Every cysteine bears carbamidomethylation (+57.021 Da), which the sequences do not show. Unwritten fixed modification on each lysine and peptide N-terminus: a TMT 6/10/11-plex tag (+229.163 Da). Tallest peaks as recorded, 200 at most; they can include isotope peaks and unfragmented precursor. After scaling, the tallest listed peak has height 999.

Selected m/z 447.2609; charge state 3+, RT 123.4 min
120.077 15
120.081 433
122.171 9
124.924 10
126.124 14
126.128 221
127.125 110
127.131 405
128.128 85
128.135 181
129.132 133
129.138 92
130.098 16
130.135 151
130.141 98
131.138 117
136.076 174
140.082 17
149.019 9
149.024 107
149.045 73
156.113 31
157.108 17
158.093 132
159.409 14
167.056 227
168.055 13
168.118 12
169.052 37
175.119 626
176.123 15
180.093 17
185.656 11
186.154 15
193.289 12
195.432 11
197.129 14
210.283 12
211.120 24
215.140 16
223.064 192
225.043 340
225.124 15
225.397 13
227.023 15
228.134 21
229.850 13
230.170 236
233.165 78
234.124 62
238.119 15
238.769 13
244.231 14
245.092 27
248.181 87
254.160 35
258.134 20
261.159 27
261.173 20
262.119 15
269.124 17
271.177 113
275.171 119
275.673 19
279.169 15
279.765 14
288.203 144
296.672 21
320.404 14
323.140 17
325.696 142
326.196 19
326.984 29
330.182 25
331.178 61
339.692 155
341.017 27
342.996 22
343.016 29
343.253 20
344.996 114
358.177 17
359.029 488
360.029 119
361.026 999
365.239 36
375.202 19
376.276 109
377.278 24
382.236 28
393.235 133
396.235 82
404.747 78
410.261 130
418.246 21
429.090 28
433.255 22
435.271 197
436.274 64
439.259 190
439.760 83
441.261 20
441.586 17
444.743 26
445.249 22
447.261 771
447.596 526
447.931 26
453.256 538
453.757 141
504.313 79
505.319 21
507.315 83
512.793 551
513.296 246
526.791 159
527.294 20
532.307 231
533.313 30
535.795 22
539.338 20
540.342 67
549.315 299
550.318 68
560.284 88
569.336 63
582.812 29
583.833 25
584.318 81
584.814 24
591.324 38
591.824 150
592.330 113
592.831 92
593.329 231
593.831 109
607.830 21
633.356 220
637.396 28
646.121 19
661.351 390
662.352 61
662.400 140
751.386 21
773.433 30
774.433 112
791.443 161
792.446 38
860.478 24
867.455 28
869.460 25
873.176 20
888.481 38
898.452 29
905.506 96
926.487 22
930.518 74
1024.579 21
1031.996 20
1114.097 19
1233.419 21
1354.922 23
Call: YRELNFLR
Chance of being right: 0.99
Mods: only the fixed ones | Precursor mass error: -0.2 ppm | Intensity explained: 55% | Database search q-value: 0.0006 | From protein: Peroxisomal acyl-coenzyme A oxidase 3 (ACOX3, O15254) | Protein's organism: Homo sapiens
Fragment assignments: 447.261 is parent^3; 175.119 is y1; 453.256 is b5^2; 447.596 is parent^3 iso1; 120.081 is imm F; 127.131 is reporter; 661.351 is b3-NH3; 549.315 is y4; 230.170 is whole tag; 532.307 is b2-NH3; 126.128 is reporter; 435.271 is y3; 128.135 is reporter; 136.076 is imm Y; 791.443 is y6; 526.791 is b6^2; 339.692 is b3^2; 130.135 is reporter; 288.203 is y2; 453.757 is b5^2 iso1; 662.400 is y5; 129.132 is reporter; 393.235 is b1; 158.093 is y1-NH3; 275.171 is b2^2; 131.138 is reporter; 271.177 is y2-NH3; 774.433 is b4-NH3; 127.125 is reporter; 130.141 is reporter; 905.506 is b5; 129.138 is reporter; 128.128 is reporter; 396.235 is b4^2; 233.165 is internal FL-CO; 930.518 is y7-NH3; 550.318 is y4 iso1; 436.274 is y3 iso1; 234.124 is internal NF-CO; 331.178 is b3-NH3^2; 662.352 is b3-NH3 iso1; 888.481 is b5-NH3; 792.446 is y6 iso1; 365.239 is a1; 773.433 is y6-H2O; 533.313 is b2-NH3 iso1; 261.159 is internal FL; 447.931 is parent^3 iso2; 444.743 is b5-NH3^2; 228.134 is internal LN; 418.246 is y3-NH3; 527.294 is b6^2 iso1; 441.261 is parent-H2O^3; 375.202 is internal LNF; 275.673 is b2^2 iso1; 157.108 is y1-H2O; 441.586 is parent-NH3^3; 176.123 is y1 iso1; 262.119 is internal NF; 126.124 is reporter

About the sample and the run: This one is from Homo sapiens. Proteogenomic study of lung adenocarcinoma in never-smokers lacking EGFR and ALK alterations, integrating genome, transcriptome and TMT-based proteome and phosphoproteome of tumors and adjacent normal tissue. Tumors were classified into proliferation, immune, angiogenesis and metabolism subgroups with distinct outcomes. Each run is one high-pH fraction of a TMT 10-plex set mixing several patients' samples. Conditions of this sample: material: lung tissue; clinical group: never-smoker lung adenocarcinoma without EGFR or ALK alteration; extract: tryptic peptides, high-pH reversed-phase fraction, global proteome; fraction: 10. Cleaved with trypsin. Instrument: Q Exactive (fragmentation by HCD).